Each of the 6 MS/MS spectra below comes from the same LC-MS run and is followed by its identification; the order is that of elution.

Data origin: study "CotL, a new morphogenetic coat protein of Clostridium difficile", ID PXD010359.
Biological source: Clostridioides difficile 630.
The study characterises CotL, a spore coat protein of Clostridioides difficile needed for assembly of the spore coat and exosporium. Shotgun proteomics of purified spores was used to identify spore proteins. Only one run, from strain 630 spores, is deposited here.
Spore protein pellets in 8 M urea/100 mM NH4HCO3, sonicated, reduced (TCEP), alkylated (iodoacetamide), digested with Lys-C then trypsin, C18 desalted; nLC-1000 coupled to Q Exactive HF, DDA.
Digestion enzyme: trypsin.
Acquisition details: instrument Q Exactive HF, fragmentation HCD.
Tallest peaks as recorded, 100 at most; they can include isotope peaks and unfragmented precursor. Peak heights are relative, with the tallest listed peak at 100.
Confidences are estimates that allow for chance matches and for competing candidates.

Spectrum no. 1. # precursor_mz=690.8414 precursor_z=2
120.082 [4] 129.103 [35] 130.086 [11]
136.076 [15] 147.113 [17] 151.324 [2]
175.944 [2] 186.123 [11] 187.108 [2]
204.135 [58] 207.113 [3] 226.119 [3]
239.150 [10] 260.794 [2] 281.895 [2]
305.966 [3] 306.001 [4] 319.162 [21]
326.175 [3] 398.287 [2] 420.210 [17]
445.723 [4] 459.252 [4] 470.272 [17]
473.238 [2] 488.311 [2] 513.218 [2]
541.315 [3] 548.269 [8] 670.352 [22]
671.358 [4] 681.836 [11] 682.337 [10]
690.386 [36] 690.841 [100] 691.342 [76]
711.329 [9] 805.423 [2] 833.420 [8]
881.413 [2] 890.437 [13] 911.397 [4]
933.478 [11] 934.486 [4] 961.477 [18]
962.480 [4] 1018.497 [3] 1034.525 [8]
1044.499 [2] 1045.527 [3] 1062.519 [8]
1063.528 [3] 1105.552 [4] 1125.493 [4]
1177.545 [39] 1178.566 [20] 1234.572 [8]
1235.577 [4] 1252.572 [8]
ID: VRVDAEYGATDGK
ID confidence: near certain
PTMs: none; Intensity explained: 83%; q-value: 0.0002; Order taken from the database: V1-D4
Peak assignments:
147.113 → y1
204.135 → y2
319.162 → y3
420.210 → y4
548.269 → y6
711.329 → y7
470.272 → b4
541.315 → b5
670.352 → b6
833.420 → b7
890.437 → b8
445.723 → b8(2+)
961.477 → b9
1062.519 → b10
1177.545 → b11
1234.572 → b12
129.103 → y1-H2O
130.086 → y1-NH3
186.123 → y2-H2O
187.108 → y2-NH3
473.238 → y5-H2O
239.150 → b2-NH3
1044.499 → b10-H2O
805.423 → a7
933.478 → a9
1034.525 → a10
681.836 → precursor-H2O(2+)
690.841 → precursor(2+)
136.076 → immonium Y
671.358 → b6 M+1
682.337 → precursor-H2O(2+) M+1
691.342 → precursor(2+) M+1
934.486 → a9 M+1
962.480 → b9 M+1
1063.528 → b10 M+1
1235.577 → b12 M+1

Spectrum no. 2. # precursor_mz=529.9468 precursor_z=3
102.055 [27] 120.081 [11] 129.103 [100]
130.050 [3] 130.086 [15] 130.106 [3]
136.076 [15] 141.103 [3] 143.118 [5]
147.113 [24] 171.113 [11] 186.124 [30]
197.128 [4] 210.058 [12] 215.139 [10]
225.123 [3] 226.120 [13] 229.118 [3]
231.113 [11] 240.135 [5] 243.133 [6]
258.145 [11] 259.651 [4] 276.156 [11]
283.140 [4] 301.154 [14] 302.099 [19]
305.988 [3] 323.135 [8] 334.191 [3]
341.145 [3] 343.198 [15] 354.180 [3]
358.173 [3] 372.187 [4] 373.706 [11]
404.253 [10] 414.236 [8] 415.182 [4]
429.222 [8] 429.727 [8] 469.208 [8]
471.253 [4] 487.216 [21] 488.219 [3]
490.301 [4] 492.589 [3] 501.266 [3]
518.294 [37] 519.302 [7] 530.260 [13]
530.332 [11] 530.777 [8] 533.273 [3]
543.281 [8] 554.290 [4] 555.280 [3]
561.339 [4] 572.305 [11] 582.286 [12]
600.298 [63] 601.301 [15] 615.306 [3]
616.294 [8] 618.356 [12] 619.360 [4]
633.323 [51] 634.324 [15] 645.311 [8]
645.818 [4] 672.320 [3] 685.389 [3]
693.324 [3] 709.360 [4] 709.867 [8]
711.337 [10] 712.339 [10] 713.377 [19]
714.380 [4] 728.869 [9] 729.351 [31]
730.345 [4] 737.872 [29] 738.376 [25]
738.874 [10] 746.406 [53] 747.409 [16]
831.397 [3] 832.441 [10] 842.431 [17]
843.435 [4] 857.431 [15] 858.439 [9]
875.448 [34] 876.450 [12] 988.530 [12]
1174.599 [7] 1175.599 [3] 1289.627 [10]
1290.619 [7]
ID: IGKDGEIELDNKEK
ID confidence: near certain
PTMs: none; Intensity explained: 80%; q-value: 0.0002; Protein: CRISPR-associated autoregulator DevR family protein protein (CD630_29800, Q184H1); Order taken from the database: none
Peak assignments:
147.113 → y1
276.156 → y2
404.253 → y3
518.294 → y4
259.651 → y4(2+)
633.323 → y5
746.406 → y6
373.706 → y6(2+)
875.448 → y7
988.530 → y8
1174.599 → y10
1289.627 → y11
645.311 → y11(2+)
709.360 → y12(2+)
737.872 → y13(2+)
171.113 → b2
414.236 → b4
471.253 → b5
600.298 → b6
713.377 → b7
842.431 → b8
129.103 → y1-H2O
130.086 → y1-NH3
258.145 → y2-H2O
501.266 → y4-NH3
615.306 → y5-H2O
616.294 → y5-NH3
857.431 → y7-H2O
429.222 → y7-H2O(2+)
728.869 → y13-H2O(2+)
729.351 → y13-NH3(2+)
141.103 → b3-H2O(2+)
582.286 → b6-H2O
143.118 → a2
572.305 → a6
685.389 → a7
186.124 → internal GK
215.139 → internal EI-CO
225.123 → internal EI-H2O
229.118 → internal LD
243.133 → internal EI
301.154 → internal GKD
302.099 → internal DGE
354.180 → internal NKE-H2O
358.173 → internal DNK
372.187 → internal NKE
415.182 → internal DGEI
487.216 → internal DNKE
102.055 → immonium E
130.106 → y1-H2O M+1
429.727 → y7-H2O(2+) M+1
488.219 → internal DNKE M+1
519.302 → y4 M+1
601.301 → b6 M+1
634.324 → y5 M+1
645.818 → y11(2+) M+1
714.380 → b7 M+1
738.376 → y13(2+) M+1
738.874 → y13(2+) M+2
747.409 → y6 M+1
843.435 → b8 M+1
858.439 → y7-H2O M+1
876.450 → y7 M+1
1175.599 → y10 M+1
1290.619 → y11 M+1

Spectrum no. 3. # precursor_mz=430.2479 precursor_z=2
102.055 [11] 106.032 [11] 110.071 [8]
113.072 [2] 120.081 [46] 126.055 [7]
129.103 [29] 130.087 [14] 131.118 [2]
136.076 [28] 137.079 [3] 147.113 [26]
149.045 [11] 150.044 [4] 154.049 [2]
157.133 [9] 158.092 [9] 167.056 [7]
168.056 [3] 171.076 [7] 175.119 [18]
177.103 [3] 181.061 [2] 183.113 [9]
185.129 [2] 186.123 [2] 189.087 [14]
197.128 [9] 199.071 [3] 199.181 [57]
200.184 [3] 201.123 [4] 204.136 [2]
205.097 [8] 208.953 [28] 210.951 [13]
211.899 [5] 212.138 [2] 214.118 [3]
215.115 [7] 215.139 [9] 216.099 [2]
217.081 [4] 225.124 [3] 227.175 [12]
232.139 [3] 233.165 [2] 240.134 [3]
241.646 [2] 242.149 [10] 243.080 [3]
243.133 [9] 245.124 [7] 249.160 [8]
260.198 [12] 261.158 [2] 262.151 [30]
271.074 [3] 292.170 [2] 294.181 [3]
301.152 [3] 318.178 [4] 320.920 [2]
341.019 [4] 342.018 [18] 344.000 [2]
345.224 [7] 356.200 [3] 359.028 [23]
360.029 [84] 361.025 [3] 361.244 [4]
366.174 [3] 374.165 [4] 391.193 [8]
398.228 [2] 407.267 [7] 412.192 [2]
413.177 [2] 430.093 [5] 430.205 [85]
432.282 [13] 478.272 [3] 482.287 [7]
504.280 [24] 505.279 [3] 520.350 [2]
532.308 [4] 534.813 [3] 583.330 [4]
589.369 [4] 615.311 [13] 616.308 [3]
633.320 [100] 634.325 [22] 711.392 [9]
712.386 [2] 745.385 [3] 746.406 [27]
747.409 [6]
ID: IIEIESR
ID confidence: near certain
PTMs: none; Intensity explained: 32%; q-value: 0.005; Protein: DUF4132 domain-containing protein (CD630_03400, Q18D80); Order taken from the database: none
Peak assignments:
175.119 → y1
262.151 → y2
391.193 → y3
504.280 → y4
633.320 → y5
746.406 → y6
227.175 → b2
158.092 → y1-NH3
245.124 → y2-NH3
374.165 → y3-NH3
615.311 → y5-H2O
199.181 → a2
102.055 → immonium E
200.184 → a2 M+1
505.279 → y4 M+1
634.325 → y5 M+1
747.409 → y6 M+1

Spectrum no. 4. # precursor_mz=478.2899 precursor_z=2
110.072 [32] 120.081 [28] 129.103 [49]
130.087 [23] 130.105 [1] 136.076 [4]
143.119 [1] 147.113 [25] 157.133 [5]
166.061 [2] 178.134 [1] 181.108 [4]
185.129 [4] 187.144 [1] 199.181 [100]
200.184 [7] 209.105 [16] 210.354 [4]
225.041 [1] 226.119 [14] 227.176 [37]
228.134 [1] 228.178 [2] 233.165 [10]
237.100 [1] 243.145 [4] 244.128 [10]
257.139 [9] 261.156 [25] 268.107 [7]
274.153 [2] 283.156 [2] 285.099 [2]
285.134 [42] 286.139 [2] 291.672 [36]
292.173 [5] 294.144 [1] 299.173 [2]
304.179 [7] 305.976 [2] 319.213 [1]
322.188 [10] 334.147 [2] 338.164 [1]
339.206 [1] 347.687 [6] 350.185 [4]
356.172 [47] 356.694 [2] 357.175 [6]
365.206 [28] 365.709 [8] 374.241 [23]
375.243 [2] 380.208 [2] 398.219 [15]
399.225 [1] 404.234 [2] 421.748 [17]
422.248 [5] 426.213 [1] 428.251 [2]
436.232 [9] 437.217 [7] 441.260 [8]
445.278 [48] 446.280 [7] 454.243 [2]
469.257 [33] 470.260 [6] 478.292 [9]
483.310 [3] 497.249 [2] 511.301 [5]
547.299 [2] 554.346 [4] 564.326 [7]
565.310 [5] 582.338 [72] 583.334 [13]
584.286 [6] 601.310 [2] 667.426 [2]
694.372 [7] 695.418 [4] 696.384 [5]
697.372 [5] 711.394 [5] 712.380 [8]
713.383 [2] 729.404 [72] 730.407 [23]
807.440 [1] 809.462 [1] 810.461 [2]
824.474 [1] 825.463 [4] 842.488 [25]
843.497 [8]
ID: ILFHALNK
ID confidence: near certain
PTMs: none; Intensity explained: 87%; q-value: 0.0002; Protein: Tetracycline resistance protein Tn5397 (tetM, Q188V1); Order taken from the database: none
Peak assignments:
147.113 → y1
261.156 → y2
445.278 → y4
729.404 → y6
365.206 → y6(2+)
842.488 → y7
421.748 → y7(2+)
227.176 → b2
374.241 → b3
511.301 → b4
582.338 → b5
291.672 → b5(2+)
695.418 → b6
809.462 → b7
129.103 → y1-H2O
130.087 → y1-NH3
243.145 → y2-H2O
244.128 → y2-NH3
428.251 → y4-NH3
565.310 → y5-NH3
283.156 → y5-NH3(2+)
712.380 → y6-NH3
356.694 → y6-NH3(2+)
825.463 → y7-NH3
564.326 → b5-H2O
339.206 → b6-H2O(2+)
199.181 → a2
483.310 → a4
554.346 → a5
667.426 → a6
478.292 → precursor(2+)
157.133 → internal AL-CO
181.108 → internal HA-CO
185.129 → internal AL
209.105 → internal HA
228.134 → internal LN
257.139 → internal FH-CO
285.134 → internal FH
299.173 → internal ALN
322.188 → internal HAL
356.172 → internal FHA
398.219 → internal LFH
436.232 → internal HALN
469.257 → internal LFHA
110.072 → immonium H
120.081 → immonium F
130.105 → y1-H2O M+1
200.184 → a2 M+1
228.178 → b2 M+1
286.139 → internal FH M+1
292.173 → b5(2+) M+1
357.175 → internal FHA M+1
365.709 → y6(2+) M+1
375.243 → b3 M+1
399.225 → internal LFH M+1
422.248 → y7(2+) M+1
446.280 → y4 M+1
470.260 → internal LFHA M+1
713.383 → y6-NH3 M+1
730.407 → y6 M+1
843.497 → y7 M+1

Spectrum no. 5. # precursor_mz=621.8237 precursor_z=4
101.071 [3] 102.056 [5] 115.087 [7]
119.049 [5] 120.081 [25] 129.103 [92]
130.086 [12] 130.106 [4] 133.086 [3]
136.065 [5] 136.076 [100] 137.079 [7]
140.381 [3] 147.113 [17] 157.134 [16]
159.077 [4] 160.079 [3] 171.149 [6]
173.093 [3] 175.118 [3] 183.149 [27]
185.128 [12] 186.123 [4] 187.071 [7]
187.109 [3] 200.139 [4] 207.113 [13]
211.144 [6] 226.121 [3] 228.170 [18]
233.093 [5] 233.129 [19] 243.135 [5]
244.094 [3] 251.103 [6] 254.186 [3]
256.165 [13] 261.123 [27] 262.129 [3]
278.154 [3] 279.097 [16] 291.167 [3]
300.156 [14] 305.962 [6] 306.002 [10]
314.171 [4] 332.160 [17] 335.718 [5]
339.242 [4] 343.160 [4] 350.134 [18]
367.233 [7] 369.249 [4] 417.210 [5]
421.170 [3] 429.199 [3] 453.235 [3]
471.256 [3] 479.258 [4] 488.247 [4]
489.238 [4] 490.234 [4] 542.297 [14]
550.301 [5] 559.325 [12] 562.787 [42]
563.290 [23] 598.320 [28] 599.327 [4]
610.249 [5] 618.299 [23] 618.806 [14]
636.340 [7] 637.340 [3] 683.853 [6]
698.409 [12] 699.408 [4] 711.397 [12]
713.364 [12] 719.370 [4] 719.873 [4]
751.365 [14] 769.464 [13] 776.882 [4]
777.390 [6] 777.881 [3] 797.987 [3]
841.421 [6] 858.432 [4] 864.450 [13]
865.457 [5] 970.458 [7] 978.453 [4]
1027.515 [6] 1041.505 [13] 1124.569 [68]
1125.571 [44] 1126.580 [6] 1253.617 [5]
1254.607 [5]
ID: VKPLPYAYDALEPYIDKETMK
ID confidence: near certain
PTMs: none; Intensity explained: 60%; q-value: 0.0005; Protein: Superoxide dismutase (sodA, Q186I6); Order taken from the database: V1-K2, P3-A7, K17-T19
Peak assignments:
147.113 → y1
278.154 → y2
636.340 → y5
751.365 → y6
864.450 → y7
1027.515 → y8
1124.569 → y9
562.787 → y9(2+)
1253.617 → y10
683.853 → y11(2+)
719.370 → y12(2+)
776.882 → y13(2+)
228.170 → b2
769.464 → b7
129.103 → y1-H2O
130.086 → y1-NH3
490.234 → y4-H2O
618.299 → y10-H2O(2+)
211.144 → b2-NH3
300.156 → internal DAL
314.171 → internal ALE
332.160 → internal PYA
339.242 → internal KPL
350.134 → internal AYD
421.170 → internal AYDA
429.199 → internal DALE
489.238 → internal PYID
542.297 → internal PLPYA
610.249 → internal PYAYD
102.056 → immonium E
136.076 → immonium Y
130.106 → y1-H2O M+1
137.079 → immonium Y M+1
563.290 → y9(2+) M+1
618.806 → y10-H2O(2+) M+1
637.340 → y5 M+1
719.873 → y12(2+) M+1
777.390 → y13(2+) M+1
865.457 → y7 M+1
1125.571 → y9 M+1
1126.580 → y9 M+2

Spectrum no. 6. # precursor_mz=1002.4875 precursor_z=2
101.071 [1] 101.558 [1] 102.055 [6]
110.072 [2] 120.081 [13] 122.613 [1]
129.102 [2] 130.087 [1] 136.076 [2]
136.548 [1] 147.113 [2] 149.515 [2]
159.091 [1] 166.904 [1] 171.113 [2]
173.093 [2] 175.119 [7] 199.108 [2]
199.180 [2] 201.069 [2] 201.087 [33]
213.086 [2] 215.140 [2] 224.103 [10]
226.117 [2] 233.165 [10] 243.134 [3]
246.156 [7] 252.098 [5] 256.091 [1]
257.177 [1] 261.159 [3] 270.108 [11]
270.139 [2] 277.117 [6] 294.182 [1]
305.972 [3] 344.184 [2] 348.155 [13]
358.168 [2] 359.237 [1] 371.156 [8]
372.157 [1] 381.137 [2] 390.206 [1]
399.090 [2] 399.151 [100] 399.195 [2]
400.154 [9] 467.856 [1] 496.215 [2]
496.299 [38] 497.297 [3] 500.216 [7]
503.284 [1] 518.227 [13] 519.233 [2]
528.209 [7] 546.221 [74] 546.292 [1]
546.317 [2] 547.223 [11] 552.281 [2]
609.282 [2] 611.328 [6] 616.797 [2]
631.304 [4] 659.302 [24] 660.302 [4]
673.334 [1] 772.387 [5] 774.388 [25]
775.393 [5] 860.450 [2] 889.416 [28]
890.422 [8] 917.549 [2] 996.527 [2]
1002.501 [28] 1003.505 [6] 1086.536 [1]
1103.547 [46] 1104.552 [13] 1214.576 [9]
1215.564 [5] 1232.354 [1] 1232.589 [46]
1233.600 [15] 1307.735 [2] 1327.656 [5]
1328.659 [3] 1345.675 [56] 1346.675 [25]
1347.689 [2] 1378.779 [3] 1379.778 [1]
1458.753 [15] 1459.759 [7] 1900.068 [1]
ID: [-17.0265]-QSAEFILETIDYDHIAR
ID confidence: near certain
PTMs: cyclisation to pyroglutamate on the N-terminus; Intensity explained: 87%; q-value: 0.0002; Protein: L-threonine dehydratase catabolic TdcB (tdcB, Q182J9); Order taken from the database: Q1-A3, T9-I10
Peak assignments:
175.119 → y1
246.156 → y2
359.237 → y3
496.299 → y4
611.328 → y5
774.388 → y6
889.416 → y7
1103.547 → y9
552.281 → y9(2+)
1232.589 → y10
616.797 → y10(2+)
1345.675 → y11
673.334 → y11(2+)
1458.753 → y12
270.108 → b3
399.151 → b4
546.221 → b5
659.302 → b6
772.387 → b7
1214.576 → y10-H2O
1215.564 → y10-NH3
1327.656 → y11-H2O
252.098 → b3-H2O
381.137 → b4-H2O
528.209 → b5-H2O
371.156 → a4
518.227 → a5
631.304 → a6
173.093 → internal AE-CO
201.087 → internal AE
215.140 → internal TI
233.165 → internal FI-CO
243.134 → internal LE
261.159 → internal FI
277.117 → internal EF
344.184 → internal LET
348.155 → internal AEF
503.284 → internal EFIL
101.071 → immonium Q
102.055 → immonium E
110.072 → immonium H
120.081 → immonium F
136.076 → immonium Y
372.157 → a4 M+1
400.154 → b4 M+1
519.233 → a5 M+1
547.223 → b5 M+1
660.302 → b6 M+1
775.393 → y6 M+1
890.422 → y7 M+1
1104.552 → y9 M+1
1233.600 → y10 M+1
1328.659 → y11-H2O M+1
1346.675 → y11 M+1
1347.689 → y11 M+2
1459.759 → y12 M+1